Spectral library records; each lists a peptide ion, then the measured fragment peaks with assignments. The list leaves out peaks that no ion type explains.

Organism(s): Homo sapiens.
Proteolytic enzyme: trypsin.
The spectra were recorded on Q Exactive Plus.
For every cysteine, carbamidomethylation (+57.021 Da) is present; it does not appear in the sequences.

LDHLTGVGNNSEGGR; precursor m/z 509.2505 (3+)
175.118 50 y1
289.161 100 y3
348.167 7 b3-H2O
366.176 42 b3
400.194 22 y4-H2O
418.203 54 y4
479.260 14 b4
505.236 86 y5
580.309 11 b5
602.247 28 y6-NH3
619.278 29 y6
637.328 44 b6
736.390 30 b7
773.311 28 y8-NH3
790.346 16 y8
793.417 18 b8
Est. probability: 99%